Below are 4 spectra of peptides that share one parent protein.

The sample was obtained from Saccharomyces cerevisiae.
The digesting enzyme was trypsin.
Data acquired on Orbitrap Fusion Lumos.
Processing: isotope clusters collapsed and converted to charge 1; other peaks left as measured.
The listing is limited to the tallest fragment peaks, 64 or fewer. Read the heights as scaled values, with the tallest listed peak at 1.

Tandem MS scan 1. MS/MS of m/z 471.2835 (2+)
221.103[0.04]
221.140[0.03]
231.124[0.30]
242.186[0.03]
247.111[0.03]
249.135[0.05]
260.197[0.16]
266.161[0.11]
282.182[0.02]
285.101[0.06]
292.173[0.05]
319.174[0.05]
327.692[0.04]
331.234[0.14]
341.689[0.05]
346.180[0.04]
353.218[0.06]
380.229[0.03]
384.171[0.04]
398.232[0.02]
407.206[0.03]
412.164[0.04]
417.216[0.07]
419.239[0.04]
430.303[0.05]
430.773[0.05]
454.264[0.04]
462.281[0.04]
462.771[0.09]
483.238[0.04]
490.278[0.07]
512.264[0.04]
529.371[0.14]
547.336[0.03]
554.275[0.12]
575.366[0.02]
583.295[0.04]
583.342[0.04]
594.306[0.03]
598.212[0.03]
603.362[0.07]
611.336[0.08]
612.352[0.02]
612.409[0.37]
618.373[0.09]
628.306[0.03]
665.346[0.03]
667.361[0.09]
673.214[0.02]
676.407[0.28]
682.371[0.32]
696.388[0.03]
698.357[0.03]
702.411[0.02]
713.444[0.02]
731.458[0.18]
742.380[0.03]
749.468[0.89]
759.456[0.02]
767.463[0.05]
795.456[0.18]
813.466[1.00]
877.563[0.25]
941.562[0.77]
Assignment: KHM[Oxidation]VVALK, 0.99
Annotation:
221.103[0.04] = ?
221.140[0.03] = ?
231.124[0.30] = ?
242.186[0.03] = y2-18
247.111[0.03] = ?
249.135[0.05] = b2-17
260.197[0.16] = y2
266.161[0.11] = b2
282.182[0.02] = ?
285.101[0.06] = ?
292.173[0.05] = ?
319.174[0.05] = ?
327.692[0.04] = ?
331.234[0.14] = y3
341.689[0.05] = b6^2
346.180[0.04] = int. M[Oxidation]VV
353.218[0.06] = ?
380.229[0.03] = ?
384.171[0.04] = int. HM[Oxidation]V
398.232[0.02] = b7^2
407.206[0.03] = ?
412.164[0.04] = ?
417.216[0.07] = int. M[Oxidation]VVA
419.239[0.04] = ?
430.303[0.05] = y4
430.773[0.05] = ?
454.264[0.04] = ?
462.281[0.04] = precursor-18^2
462.771[0.09] = precursor-17^2
483.238[0.04] = int. HM[Oxidation]VV
490.278[0.07] = ?
512.264[0.04] = b4
529.371[0.14] = y5
547.336[0.03] = b5-64
554.275[0.12] = ?
575.366[0.02] = ?
583.295[0.04] = ?
583.342[0.04] = a5
594.306[0.03] = b5-17
598.212[0.03] = ?
603.362[0.07] = ?
611.336[0.08] = b5
612.352[0.02] = ?
612.409[0.37] = y6-64
618.373[0.09] = b6-64
628.306[0.03] = ?
665.346[0.03] = b6-17
667.361[0.09] = ?
673.214[0.02] = ?
676.407[0.28] = y6
682.371[0.32] = b6
696.388[0.03] = ?
698.357[0.03] = ?
702.411[0.02] = ?
713.444[0.02] = ?
731.458[0.18] = b7-64
742.380[0.03] = ?
749.468[0.89] = y7-64
759.456[0.02] = ?
767.463[0.05] = a7
795.456[0.18] = b7
813.466[1.00] = y7
877.563[0.25] = ?
941.562[0.77] = precursor

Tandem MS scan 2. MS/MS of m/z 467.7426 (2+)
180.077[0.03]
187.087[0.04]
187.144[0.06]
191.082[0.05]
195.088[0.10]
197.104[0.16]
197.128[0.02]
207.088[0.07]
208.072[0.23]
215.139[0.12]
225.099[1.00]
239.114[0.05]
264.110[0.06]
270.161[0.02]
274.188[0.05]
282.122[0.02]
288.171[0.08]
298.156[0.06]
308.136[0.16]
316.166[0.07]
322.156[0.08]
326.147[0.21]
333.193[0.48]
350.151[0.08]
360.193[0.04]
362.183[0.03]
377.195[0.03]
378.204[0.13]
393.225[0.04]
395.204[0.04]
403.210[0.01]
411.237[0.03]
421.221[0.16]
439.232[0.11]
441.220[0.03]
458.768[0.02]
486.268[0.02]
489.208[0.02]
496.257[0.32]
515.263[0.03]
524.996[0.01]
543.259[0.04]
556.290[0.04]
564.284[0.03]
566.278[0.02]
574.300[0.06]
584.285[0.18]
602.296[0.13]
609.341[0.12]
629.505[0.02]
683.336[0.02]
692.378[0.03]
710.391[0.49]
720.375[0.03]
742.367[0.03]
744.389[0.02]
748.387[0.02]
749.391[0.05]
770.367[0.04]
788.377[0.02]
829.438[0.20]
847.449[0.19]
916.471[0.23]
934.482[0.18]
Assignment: SHTIYWK, 0.99
Annotation:
180.077[0.03] = ?
187.087[0.04] = ?
187.144[0.06] = int. TI-28
191.082[0.05] = ?
195.088[0.10] = ?
197.104[0.16] = a2
197.128[0.02] = int. TI-18
207.088[0.07] = b2-18
208.072[0.23] = ?
215.139[0.12] = int. TI
225.099[1.00] = b2
239.114[0.05] = int. HT
264.110[0.06] = ?
270.161[0.02] = ?
274.188[0.05] = ?
282.122[0.02] = ?
288.171[0.08] = ?
298.156[0.06] = a3
308.136[0.16] = b3-18
316.166[0.07] = y2-17
322.156[0.08] = int. YW-28
326.147[0.21] = b3
333.193[0.48] = y2
350.151[0.08] = int. YW
360.193[0.04] = int. TIY-18
362.183[0.03] = ?
377.195[0.03] = ?
378.204[0.13] = int. TIY
393.225[0.04] = ?
395.204[0.04] = ?
403.210[0.01] = ?
411.237[0.03] = a4
421.221[0.16] = b4-18
439.232[0.11] = b4
441.220[0.03] = ?
458.768[0.02] = ?
486.268[0.02] = ?
489.208[0.02] = ?
496.257[0.32] = y3
515.263[0.03] = int. HTIY
524.996[0.01] = ?
543.259[0.04] = ?
556.290[0.04] = ?
564.284[0.03] = int. TIYW
566.278[0.02] = ?
574.300[0.06] = a5
584.285[0.18] = b5-18
602.296[0.13] = b5
609.341[0.12] = y4
629.505[0.02] = ?
683.336[0.02] = ?
692.378[0.03] = y5-18
710.391[0.49] = y5
720.375[0.03] = ?
742.367[0.03] = ?
744.389[0.02] = ?
748.387[0.02] = ?
749.391[0.05] = ?
770.367[0.04] = b6-18
788.377[0.02] = b6
829.438[0.20] = y6-18
847.449[0.19] = y6
916.471[0.23] = ?
934.482[0.18] = precursor

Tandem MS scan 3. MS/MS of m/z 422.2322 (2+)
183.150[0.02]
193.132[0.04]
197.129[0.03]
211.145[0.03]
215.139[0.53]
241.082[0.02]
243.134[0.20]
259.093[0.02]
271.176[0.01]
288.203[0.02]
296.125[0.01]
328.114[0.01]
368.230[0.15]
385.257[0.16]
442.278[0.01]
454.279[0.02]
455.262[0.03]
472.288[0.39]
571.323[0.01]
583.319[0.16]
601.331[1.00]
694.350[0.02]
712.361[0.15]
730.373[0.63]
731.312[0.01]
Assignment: LEESPLR, 0.99
Annotation:
183.150[0.02] = int. PL-28
193.132[0.04] = ?
197.129[0.03] = ?
211.145[0.03] = int. PL
215.139[0.53] = a2
241.082[0.02] = int. EE-18
243.134[0.20] = b2
259.093[0.02] = int. EE
271.176[0.01] = y2-17
288.203[0.02] = y2
296.125[0.01] = ?
328.114[0.01] = ?
368.230[0.15] = y3-17
385.257[0.16] = y3
442.278[0.01] = ?
454.279[0.02] = y4-18
455.262[0.03] = y4-17
472.288[0.39] = y4
571.323[0.01] = ?
583.319[0.16] = y5-18
601.331[1.00] = y5
694.350[0.02] = ?
712.361[0.15] = y6-18
730.373[0.63] = y6
731.312[0.01] = ?

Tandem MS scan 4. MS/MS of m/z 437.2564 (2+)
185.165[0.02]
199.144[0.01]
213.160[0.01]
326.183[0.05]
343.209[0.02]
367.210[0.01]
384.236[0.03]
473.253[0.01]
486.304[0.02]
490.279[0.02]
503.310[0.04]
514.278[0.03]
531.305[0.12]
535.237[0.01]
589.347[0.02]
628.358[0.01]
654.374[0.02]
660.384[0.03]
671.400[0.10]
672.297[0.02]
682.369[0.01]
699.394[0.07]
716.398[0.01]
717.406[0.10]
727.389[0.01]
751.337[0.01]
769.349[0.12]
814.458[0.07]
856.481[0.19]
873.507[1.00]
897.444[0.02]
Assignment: RGAVFPAR, 0.99
Annotation:
185.165[0.02] = ?
199.144[0.01] = ?
213.160[0.01] = ?
326.183[0.05] = y3-17
343.209[0.02] = y3
367.210[0.01] = b4-17
384.236[0.03] = b4
473.253[0.01] = y4-17
486.304[0.02] = ?
490.279[0.02] = y4
503.310[0.04] = a5
514.278[0.03] = b5-17
531.305[0.12] = b5
535.237[0.01] = ?
589.347[0.02] = y5
628.358[0.01] = b6
654.374[0.02] = ?
660.384[0.03] = y6
671.400[0.10] = a7
672.297[0.02] = ?
682.369[0.01] = b7-17
699.394[0.07] = b7
716.398[0.01] = ?
717.406[0.10] = y7
727.389[0.01] = ?
751.337[0.01] = ?
769.349[0.12] = ?
814.458[0.07] = ?
856.481[0.19] = ?
873.507[1.00] = precursor
897.444[0.02] = ?

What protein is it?
Acetyl-CoA carboxylase (ACC1, Q00955).